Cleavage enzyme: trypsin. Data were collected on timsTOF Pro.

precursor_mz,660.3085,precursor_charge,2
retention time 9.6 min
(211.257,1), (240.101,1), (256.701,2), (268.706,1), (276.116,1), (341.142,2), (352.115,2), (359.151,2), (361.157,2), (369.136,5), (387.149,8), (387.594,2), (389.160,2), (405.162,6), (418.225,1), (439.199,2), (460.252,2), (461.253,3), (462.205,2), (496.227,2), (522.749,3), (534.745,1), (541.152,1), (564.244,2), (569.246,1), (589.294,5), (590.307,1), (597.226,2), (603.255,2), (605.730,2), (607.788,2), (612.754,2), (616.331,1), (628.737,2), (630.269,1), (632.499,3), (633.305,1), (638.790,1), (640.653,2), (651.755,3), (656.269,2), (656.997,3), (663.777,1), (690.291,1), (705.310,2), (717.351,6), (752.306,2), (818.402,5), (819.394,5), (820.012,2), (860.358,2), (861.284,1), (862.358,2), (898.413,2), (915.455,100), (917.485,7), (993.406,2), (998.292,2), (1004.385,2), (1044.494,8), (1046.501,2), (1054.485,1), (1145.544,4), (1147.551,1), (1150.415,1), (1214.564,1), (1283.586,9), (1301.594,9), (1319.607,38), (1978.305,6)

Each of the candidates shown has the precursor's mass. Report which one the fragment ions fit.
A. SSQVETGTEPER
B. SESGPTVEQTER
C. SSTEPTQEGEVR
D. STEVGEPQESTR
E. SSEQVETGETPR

C, i.e. SSTEPTQEGEVR.

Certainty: confident, 99%
Interpreted peaks:
y4	460.252
y5	589.294
y6	717.351
y7	818.402
y8	915.455
y9	1044.494
y9++	522.749
y10	1145.544
b3	276.116
b4	405.162
b6	603.255
b8	860.358
y8-NH3	898.413
y11-H2O	1214.564
y11-H2O++	607.788
b4-H2O	387.149
precursor	1319.607